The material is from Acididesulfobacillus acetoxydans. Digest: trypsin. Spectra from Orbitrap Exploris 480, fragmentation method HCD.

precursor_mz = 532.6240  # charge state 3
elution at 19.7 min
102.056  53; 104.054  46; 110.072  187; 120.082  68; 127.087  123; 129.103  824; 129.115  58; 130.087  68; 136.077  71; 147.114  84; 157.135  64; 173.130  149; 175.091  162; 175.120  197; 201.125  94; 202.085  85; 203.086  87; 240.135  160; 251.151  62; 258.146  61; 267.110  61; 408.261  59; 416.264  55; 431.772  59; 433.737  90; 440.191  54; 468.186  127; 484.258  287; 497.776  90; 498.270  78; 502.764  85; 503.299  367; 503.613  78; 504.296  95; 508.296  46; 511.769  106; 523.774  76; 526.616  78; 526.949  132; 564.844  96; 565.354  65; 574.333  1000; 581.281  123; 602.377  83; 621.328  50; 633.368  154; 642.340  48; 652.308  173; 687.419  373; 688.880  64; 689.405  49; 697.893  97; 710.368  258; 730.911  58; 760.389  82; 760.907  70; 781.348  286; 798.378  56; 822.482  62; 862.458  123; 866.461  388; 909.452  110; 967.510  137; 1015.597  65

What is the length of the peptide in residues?
The peptide is 14 residues long.

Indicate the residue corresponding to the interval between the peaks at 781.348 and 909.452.
The observed gap, 128.104, agrees with the residue mass of lysine (K), 128.095.

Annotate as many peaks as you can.
175.120 = y1 +R, 416.264 = y3 +QI, 503.299 = y4 +S, 574.333 = y5 +A, 687.419 = y6 +I, 408.261 = y7++ +K, 1015.597 = y9 +AE, 508.296 = y9++, 564.844 = y10++ +L, 633.368 = y11++ +H, 697.893 = y12++ +E, 503.613 = y13+++ +N, 202.085 = b2 +SN, 468.186 = b4 +EH, 652.308 = b6 +LA, 781.348 = b7 +E, 909.452 = b8 +K, 511.769 = b9++ +I, 688.880 = y12-H2O++, 502.764 = b9-H2O++, 440.191 = a4, 526.616 = parent-H2O+++, 526.949 = parent-NH3+++, 240.135 = internal-EK-H2O, 251.151 = internal-HL, 258.146 = internal-EK, 267.110 = internal-EH, 102.056 = E immonium, 110.072 = H immonium, 129.115 = R immonium

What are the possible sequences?
SNEHLAEKIASQIR
Confidence: very high